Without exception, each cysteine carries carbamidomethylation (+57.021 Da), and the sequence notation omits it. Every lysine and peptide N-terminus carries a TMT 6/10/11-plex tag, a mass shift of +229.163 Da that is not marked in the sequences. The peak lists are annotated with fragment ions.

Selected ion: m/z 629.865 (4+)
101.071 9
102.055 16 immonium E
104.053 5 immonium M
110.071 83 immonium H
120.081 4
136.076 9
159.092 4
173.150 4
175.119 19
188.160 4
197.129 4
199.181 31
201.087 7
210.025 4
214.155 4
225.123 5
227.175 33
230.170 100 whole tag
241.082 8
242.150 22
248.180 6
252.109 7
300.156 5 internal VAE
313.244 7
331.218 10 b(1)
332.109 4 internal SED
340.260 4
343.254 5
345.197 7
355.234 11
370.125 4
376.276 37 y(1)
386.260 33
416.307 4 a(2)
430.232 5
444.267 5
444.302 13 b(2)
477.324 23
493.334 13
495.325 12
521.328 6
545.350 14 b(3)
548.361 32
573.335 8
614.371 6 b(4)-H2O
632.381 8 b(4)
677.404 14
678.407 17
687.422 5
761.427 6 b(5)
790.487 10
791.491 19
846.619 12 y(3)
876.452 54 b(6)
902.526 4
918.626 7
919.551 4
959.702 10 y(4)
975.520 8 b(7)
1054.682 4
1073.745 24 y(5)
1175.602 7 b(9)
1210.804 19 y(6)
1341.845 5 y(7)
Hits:
1. TITSEDVAEMHNILKK - confident, 99%
Modified residues: only the fixed ones | Chemical formula: C102[13C]12H193N24[15N]3O33S | Explained intensity: 51% | Organism: Homo sapiens | Observed mass: 2515.431 Da | Residues the ladder does not order: A8-E9, L14-K15

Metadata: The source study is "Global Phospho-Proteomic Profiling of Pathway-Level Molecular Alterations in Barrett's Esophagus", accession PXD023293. In terms of species, the sample is from Homo sapiens. Recorded for this sample: material: esophageal biopsy; multiplexed: Barrett's esophagus, paired adjacent normal and non-Barrett's control biopsies. Protease for the digest: trypsin. Instrument of acquisition: Q Exactive HF-X. Charge deconvolution was applied to those fragments whose charge was readable.